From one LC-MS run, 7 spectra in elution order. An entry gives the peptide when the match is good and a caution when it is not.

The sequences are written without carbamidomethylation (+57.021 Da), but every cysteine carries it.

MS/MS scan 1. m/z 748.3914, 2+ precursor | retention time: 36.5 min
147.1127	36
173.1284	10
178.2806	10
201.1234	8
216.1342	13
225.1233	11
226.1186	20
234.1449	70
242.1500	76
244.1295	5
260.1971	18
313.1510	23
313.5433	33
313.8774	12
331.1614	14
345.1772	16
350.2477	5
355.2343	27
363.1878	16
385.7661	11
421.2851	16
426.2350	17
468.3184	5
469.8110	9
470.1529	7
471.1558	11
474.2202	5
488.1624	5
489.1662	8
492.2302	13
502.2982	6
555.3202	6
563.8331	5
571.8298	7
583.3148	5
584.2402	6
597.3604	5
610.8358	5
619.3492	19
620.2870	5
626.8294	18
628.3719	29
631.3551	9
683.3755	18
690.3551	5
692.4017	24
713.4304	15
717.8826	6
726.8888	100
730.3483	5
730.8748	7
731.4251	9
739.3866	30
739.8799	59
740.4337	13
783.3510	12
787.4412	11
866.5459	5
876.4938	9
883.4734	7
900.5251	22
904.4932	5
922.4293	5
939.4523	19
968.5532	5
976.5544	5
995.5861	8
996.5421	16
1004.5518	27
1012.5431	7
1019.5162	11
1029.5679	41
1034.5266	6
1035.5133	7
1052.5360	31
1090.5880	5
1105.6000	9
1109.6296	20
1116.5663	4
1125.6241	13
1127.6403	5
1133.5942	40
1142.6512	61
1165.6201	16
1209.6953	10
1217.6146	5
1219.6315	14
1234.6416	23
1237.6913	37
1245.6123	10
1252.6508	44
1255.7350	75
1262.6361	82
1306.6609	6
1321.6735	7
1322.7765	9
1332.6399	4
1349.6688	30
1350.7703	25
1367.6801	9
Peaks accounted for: 147.11 [y1], 173.13 [IS-CO internal], 201.12 [IS internal], 216.13 [a2], 226.12 [b2-H2O], 234.14 [y2], 244.13 [b2], 313.15 [b3-H2O], 331.16 [b3], 345.18 [y3-H2O], 363.19 [y3], 426.24 [b4-H2O], 474.22 [y4-H2O], 492.23 [y4], 583.31 [y9 2+], 620.29 [y5], 626.83 [y10 2+], 683.38 [y11 2+], 713.43 [b6], 739.39 [precursor-H2O 2+], 739.88 [precursor-NH3 2+], 783.35 [y6], 876.49 [b7], 922.43 [y7-NH3], 939.45 [y7], 976.55 [a8], 1004.55 [b8], 1034.53 [y8-H2O], 1035.51 [y8-NH3], 1052.54 [y8], 1105.60 [a9], 1116.57 [b9-NH3], 1133.59 [b9], 1165.62 [y9], 1234.64 [y10-H2O], 1245.61 [b10-NH3], 1252.65 [y10], 1262.64 [b10], 1321.67 [a11], 1332.64 [b11-NH3], 1349.67 [b11]
Ranked matches:
1) (+43.01)-SISLLRYQEESK, probability 0.90

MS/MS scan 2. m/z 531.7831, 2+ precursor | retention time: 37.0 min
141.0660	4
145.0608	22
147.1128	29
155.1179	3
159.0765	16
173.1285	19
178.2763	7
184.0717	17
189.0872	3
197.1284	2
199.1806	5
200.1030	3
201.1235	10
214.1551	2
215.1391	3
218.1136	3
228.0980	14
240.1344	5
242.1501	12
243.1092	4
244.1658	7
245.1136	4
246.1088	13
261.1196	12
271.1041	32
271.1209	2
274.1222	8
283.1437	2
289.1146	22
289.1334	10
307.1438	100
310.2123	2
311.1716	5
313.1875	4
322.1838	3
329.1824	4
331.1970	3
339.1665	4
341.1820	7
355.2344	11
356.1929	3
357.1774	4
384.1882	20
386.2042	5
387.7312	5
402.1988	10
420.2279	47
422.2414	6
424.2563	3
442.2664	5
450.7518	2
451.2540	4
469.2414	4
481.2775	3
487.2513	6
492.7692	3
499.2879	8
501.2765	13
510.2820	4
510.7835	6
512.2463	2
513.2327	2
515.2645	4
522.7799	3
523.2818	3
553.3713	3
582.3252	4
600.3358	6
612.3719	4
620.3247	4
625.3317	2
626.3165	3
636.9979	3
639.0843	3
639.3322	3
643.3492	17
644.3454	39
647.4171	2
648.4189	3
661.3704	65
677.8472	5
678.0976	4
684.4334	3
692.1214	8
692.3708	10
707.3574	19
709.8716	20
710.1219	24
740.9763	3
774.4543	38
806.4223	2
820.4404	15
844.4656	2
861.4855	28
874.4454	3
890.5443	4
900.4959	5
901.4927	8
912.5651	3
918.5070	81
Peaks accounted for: 145.06 [b1], 147.11 [y1], 173.13 [SL-CO internal], 184.07 [b2-H2O], 201.12 [SL internal], 214.16 [LQ-CO internal], 242.15 [LQ internal], 261.12 [a3], 271.10 [b3-H2O], 274.12 [IC internal], 289.11 [b3], 289.13 [y2-H2O], 307.14 [y2], 311.17 [SLQ-H2O internal], 329.18 [SLQ internal], 355.23 [LQL internal], 384.19 [b4-H2O], 386.20 [GSLQ internal], 387.73 [y6 2+], 402.20 [b4], 420.23 [y3], 422.24 [y7-H2O 2+], 442.27 [SLQL internal], 450.75 [y8-H2O 2+], 512.25 [b5-H2O], 513.23 [b5-NH3], 515.26 [QLIC internal], 522.78 [precursor-H2O 2+], 523.28 [precursor-H2O 2+ isotope], 625.33 [b6-H2O], 626.32 [b6-NH3], 644.35 [y5-NH3], 661.37 [y5], 774.45 [y6], 844.47 [y7-NH3], 861.49 [y7], 900.50 [y8-H2O], 918.51 [y8]
Ranked matches:
1) (+43.01)-TGSLQLICK, probability 0.85

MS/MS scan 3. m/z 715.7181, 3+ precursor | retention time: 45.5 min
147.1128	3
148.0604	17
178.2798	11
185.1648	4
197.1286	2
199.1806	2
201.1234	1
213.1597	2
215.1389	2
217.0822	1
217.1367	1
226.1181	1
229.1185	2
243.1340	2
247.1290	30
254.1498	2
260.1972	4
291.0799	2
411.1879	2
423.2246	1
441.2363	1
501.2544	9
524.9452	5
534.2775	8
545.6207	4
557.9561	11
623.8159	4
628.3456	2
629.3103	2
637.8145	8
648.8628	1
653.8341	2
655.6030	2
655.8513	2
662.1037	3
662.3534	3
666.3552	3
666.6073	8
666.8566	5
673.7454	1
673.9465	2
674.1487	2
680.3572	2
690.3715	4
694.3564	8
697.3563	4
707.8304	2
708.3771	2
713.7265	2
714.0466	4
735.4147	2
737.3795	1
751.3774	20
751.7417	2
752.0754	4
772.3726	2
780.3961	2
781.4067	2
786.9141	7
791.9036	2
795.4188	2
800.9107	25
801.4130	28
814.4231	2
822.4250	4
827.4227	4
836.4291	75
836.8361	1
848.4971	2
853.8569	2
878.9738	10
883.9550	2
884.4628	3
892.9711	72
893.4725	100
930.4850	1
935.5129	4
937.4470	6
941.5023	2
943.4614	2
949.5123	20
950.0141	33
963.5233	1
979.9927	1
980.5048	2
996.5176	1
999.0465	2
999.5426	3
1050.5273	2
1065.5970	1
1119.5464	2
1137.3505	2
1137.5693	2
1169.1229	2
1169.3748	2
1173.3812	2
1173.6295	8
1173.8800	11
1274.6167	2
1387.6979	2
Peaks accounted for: 148.06 [y1], 185.16 [IV-CO internal], 201.12 [LS internal], 213.16 [IV internal], 229.12 [y2-H2O], 247.13 [y2], 423.22 [b3-H2O], 441.24 [b3], 637.81 [b10 2+], 694.36 [b11 2+], 751.38 [b12 2+], 791.90 [b13-H2O 2+], 800.91 [b13 2+], 801.41 [b13 2+ isotope], 822.43 [b6], 827.42 [b14-H2O 2+], 836.43 [b14 2+], 884.46 [b15-NH3 2+], 892.97 [b15 2+], 893.47 [b15 2+ isotope], 937.45 [b7], 949.51 [b16 2+], 950.01 [b16 2+ isotope], 999.05 [b17 2+], 999.54 [b17 2+ isotope], 1050.53 [b8], 1119.55 [b9-H2O], 1137.57 [b9], 1274.62 [b10], 1387.70 [b11]
Ranked matches:
1) FHRHMIDLSHINVALIVE as its M+1 isotope, probability 0.99

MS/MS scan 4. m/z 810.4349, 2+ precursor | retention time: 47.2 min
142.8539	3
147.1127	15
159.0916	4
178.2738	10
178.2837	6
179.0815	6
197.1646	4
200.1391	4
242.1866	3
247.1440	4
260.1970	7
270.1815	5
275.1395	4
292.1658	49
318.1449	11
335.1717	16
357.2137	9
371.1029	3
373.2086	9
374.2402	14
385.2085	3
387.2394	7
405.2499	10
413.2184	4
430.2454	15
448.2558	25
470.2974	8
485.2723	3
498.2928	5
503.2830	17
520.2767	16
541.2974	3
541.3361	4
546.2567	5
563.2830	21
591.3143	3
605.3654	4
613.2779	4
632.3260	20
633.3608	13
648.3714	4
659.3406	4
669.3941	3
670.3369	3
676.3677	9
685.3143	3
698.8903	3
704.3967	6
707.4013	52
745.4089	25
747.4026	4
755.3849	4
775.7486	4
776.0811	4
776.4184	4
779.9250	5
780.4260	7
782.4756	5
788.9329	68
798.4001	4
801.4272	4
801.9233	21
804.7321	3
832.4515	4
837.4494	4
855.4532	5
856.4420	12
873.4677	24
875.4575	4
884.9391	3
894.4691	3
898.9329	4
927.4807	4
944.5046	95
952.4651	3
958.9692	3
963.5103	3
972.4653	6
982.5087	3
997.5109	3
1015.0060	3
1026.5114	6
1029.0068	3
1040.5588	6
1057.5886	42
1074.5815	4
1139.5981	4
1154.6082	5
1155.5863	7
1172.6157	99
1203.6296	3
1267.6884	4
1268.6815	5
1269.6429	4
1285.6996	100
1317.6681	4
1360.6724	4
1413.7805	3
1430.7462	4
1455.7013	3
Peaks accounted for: 147.11 [y1], 179.08 [a1], 242.19 [y2-H2O], 260.20 [y2], 318.14 [b2-NH3], 335.17 [b2], 357.21 [y3-NH3], 373.21 [y6 2+], 374.24 [y3], 430.25 [b3-H2O], 448.26 [b3], 470.30 [KLDI internal], 485.27 [y4-H2O], 503.28 [y4], 546.26 [b4-NH3], 563.28 [b4], 632.33 [y5], 648.37 [a5], 659.34 [b5-NH3], 676.37 [b5], 698.89 [y12-NH3 2+], 707.40 [y12 2+], 745.41 [y6], 747.40 [b6], 801.43 [precursor-H2O 2+], 801.92 [precursor-NH3 2+], 855.45 [y7-H2O], 856.44 [y7-NH3], 873.47 [y7], 875.46 [b7], 927.48 [y8-NH3], 944.50 [y8], 1040.56 [y9-NH3], 1057.59 [y9], 1154.61 [y10-H2O], 1155.59 [y10-NH3], 1172.62 [y10], 1267.69 [y11-H2O], 1268.68 [y11-NH3], 1285.70 [y11], 1360.67 [b11]
Ranked matches:
1) (+43.01)-YKLDIAQLEENLK, probability 0.90

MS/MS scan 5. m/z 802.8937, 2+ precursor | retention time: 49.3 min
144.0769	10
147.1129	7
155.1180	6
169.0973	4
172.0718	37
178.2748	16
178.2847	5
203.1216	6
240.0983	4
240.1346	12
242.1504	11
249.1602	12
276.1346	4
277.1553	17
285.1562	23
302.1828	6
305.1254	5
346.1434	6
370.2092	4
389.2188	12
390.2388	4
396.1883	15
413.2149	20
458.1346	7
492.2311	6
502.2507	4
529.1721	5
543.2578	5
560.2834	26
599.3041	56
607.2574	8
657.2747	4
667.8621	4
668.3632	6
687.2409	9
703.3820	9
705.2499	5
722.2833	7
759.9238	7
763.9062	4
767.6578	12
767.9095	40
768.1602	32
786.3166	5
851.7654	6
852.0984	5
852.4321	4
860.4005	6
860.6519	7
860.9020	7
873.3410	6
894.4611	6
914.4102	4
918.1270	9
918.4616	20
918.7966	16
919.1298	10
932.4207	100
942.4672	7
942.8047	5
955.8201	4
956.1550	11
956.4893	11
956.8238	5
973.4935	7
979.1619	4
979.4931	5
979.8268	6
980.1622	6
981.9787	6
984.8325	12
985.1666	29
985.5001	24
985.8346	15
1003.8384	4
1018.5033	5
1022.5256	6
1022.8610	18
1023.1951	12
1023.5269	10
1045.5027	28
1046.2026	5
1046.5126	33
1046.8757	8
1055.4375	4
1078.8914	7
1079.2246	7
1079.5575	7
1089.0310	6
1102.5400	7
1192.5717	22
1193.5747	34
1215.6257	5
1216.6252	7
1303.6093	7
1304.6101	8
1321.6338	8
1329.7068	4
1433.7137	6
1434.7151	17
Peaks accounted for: 144.08 [a1], 147.11 [y1], 172.07 [b1], 285.16 [b2], 389.22 [LQF internal], 396.19 [b3-NH3], 413.21 [b3], 492.23 [y4], 543.26 [b4-NH3], 560.28 [b4], 607.26 [y5], 657.27 [PLDDSE internal], 722.28 [y6], 914.41 [y8-H2O], 932.42 [y8], 1045.50 [y9], 1046.51 [y9 isotope], 1192.57 [y10], 1303.61 [y11-NH3], 1304.61 [y11-NH3 isotope], 1433.71 [y12]
Ranked matches:
1) (+43.01)-QLQFLPLDDSEEK, probability 0.90

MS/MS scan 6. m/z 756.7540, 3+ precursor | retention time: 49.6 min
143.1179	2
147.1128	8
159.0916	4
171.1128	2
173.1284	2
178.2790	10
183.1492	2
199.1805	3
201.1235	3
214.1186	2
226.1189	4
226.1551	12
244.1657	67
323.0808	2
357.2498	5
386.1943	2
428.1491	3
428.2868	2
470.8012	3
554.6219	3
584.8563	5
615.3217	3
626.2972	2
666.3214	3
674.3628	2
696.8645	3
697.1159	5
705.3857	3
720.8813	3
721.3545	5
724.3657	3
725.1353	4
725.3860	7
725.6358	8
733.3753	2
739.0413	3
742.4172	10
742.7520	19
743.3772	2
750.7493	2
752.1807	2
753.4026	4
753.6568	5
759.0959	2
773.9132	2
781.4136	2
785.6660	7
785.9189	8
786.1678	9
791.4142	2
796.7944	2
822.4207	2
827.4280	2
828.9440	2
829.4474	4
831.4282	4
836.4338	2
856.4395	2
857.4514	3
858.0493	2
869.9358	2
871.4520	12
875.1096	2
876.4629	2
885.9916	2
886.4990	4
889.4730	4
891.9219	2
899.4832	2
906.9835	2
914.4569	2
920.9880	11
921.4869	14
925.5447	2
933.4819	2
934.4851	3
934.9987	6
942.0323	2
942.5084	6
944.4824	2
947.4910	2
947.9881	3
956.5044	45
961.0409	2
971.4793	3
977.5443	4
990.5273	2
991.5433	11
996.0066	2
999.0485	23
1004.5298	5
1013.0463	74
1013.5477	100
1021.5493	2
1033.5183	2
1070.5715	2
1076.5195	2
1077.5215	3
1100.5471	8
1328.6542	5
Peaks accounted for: 147.11 [y1], 159.09 [W immonium], 226.16 [y2-H2O], 244.17 [y2], 357.25 [y3], 386.19 [b2], 428.29 [y4], 470.80 [y9 2+], 584.86 [y11 2+], 750.75 [precursor-H2O 3+], 753.40 [b6-NH3], 827.43 [b14-NH3 2+], 828.94 [y16 2+], 829.45 [y16 2+ isotope], 871.45 [b15 2+], 920.99 [b16 2+], 921.49 [b16 2+ isotope], 942.03 [y18 2+], 947.49 [b17-H2O 2+], 947.99 [b17-NH3 2+], 956.50 [b17 2+], 1004.53 [b18-NH3 2+], 1013.05 [b18 2+], 1013.55 [b18 2+ isotope], 1100.55 [b9], 1328.65 [b11]
Ranked matches:
1) (+43.01)-WRILSATNDLDRVSAVALPK, probability 0.35

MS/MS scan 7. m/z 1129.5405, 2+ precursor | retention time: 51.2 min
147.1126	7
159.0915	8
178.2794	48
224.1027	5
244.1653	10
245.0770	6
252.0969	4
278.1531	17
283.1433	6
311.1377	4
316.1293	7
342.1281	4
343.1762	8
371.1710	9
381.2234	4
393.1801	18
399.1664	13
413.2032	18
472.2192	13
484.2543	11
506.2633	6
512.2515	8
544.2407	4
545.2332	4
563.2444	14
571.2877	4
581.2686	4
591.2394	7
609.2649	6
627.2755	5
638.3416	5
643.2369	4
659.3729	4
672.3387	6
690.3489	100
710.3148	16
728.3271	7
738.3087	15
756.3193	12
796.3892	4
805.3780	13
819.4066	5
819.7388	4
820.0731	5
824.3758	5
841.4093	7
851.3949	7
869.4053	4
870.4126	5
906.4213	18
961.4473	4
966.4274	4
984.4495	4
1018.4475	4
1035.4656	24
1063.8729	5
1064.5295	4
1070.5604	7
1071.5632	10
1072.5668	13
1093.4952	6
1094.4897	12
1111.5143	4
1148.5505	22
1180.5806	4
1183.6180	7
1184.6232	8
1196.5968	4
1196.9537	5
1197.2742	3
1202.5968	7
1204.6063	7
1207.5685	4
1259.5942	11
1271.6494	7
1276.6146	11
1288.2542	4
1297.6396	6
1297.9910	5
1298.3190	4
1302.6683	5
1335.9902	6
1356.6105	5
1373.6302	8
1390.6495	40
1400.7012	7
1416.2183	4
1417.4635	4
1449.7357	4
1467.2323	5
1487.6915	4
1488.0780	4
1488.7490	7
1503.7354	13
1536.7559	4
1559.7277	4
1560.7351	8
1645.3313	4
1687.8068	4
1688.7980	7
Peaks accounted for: 147.11 [y1], 159.09 [W immonium], 244.17 [y2], 343.18 [b2], 381.22 [y3], 472.22 [b3], 571.29 [b4], 638.34 [y5], 1183.62 [y10], 1184.62 [y10 isotope], 1559.73 [y13]
Ranked matches:
1) (+43.01)-LWEVQCESPTFTVAWHPK, probability 0.40

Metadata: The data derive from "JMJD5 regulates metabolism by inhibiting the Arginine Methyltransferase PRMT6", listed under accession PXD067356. Species listed for the study: Homo sapiens and Mus musculus. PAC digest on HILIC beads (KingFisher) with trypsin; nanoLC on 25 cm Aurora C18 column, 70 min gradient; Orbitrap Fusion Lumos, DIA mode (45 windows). Sample conditions: genotype: JMJD5 catalytically dead mutant. Proteins were digested with trypsin. Acquisition: HCD on Orbitrap Fusion Lumos.